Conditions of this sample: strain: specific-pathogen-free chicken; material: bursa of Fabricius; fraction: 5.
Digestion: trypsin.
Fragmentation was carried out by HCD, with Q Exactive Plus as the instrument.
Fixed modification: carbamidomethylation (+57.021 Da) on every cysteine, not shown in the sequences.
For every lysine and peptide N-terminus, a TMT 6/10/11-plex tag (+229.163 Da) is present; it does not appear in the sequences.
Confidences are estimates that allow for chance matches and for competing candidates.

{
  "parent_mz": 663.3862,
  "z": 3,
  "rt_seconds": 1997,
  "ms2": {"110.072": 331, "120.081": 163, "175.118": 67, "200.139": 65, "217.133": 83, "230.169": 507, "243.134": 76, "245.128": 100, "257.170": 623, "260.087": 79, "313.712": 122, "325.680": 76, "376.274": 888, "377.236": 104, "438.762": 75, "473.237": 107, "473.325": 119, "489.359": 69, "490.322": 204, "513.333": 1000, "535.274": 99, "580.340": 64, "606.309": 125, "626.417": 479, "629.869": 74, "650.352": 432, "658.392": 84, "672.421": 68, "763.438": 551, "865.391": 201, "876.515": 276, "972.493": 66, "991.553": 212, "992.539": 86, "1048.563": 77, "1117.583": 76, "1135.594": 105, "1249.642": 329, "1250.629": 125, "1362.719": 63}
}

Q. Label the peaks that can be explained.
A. 110.072 (imm(H)) | 120.081 (imm(F)) | 230.169 (cleaved tag) | 257.170 (y2++) | 260.087 (int(DGS)) | 313.712 (y3++) | 376.274 (y1) | 377.236 (b1) | 490.322 (b2) | 513.333 (y2) | 626.417 (y3) | 650.352 (b3) | 763.438 (b4) | 876.515 (b5) | 991.553 (b6) | 1048.563 (b7) | 1117.583 (b8-H2O) | 1135.594 (b8) | 1249.642 (b9) | 1362.719 (b10)

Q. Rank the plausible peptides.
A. FLCLLDGSNILHK (confidence 0.99)